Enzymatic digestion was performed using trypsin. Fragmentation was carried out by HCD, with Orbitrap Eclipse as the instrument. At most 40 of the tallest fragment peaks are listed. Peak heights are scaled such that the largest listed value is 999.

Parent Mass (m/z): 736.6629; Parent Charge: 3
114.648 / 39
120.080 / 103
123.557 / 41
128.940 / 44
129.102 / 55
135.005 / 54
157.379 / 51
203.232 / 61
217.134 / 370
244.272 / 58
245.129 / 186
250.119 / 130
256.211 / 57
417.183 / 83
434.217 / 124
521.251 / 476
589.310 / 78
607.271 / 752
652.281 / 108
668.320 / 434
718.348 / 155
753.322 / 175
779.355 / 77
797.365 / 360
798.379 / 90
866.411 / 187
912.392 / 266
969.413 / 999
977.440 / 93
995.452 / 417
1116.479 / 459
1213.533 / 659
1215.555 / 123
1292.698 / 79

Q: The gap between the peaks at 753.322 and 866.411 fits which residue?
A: The difference is 113.089, which corresponds to leucine or isoleucine (L/I), residue mass 113.084.

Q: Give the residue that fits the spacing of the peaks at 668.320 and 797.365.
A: Taking the difference yields 129.045, in agreement with glutamate (E), residue mass 129.043.

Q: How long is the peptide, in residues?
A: 19 residues.

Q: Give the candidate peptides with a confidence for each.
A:
1. NYKMDTLEPFGDEFSGMAR - 99%

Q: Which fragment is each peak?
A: y9 at 969.413 | y11^2 at 607.271 | y11 at 1213.533 | y5 at 521.251 | y10 at 1116.479 | y6 at 668.320 | b8 at 995.452 | internal-PF-CO at 217.134 | y7 at 797.365 | y8 at 912.392 | b7 at 866.411 | internal-PF at 245.129 | b6 at 753.322 | a2 at 250.119 | y4 at 434.217 | b5 at 652.281 | Imm-F at 120.080 | b8-H2O at 977.440 | y7-H2O at 779.355

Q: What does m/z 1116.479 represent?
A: It is y10 at m/z 1116.479: the last 10 residues (FGDEFSGMAR), charge 1+.

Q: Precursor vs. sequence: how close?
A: Calculated m/z 736.6627 implies an error of +0.2 ppm.